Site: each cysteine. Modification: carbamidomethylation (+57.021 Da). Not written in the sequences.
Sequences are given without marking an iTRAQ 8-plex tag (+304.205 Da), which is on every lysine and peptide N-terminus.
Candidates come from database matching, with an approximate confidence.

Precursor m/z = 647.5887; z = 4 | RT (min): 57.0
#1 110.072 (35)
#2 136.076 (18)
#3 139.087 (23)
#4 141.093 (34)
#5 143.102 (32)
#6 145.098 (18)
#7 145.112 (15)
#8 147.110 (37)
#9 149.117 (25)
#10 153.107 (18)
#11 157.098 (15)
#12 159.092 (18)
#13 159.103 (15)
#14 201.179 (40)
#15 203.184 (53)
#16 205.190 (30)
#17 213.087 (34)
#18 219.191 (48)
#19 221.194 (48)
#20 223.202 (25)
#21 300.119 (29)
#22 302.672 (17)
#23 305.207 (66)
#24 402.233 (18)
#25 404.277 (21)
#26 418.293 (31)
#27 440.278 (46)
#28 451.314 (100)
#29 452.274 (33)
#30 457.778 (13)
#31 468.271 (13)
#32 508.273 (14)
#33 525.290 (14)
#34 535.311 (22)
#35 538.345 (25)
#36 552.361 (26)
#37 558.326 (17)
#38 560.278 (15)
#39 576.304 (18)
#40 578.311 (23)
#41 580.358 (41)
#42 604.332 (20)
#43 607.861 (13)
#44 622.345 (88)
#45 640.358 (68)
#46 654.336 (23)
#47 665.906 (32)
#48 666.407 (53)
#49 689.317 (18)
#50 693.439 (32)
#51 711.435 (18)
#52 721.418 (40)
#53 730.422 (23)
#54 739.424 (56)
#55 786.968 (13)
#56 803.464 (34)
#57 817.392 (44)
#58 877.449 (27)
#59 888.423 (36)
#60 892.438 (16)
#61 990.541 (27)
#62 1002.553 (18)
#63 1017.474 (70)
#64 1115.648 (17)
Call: FTSVPDSM[+15.9949]GMVLAQHNTK
Assignment confidence: 55%
Lower-ranked matches: FTSVPDSMGM[+15.9949]VLAQHNTK (prob. 40%)
Observed mass: 2586.326 Da
Interpreted peaks for the leading candidate: 110.072 [imm H], 300.119 [internal PDS], 402.233 [y4 2+], 451.314 [y1], 452.274 [b1], 468.271 [y10 3+], 535.311 [b2-H2O], 552.361 [y2], 558.326 [y7 2+], 607.861 [y8 2+], 622.345 [b3-H2O], 640.358 [b3], 666.407 [y3], 711.435 [a4], 721.418 [b4-H2O], 739.424 [b4], 803.464 [y4], 1002.553 [y6], 1115.648 [y7]

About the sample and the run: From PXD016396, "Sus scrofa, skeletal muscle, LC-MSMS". Species: Sus scrofa domesticus. Digestion of the proteins employed trypsin. The measurements used Orbitrap Fusion as the mass spectrometer and HCD for fragmentation.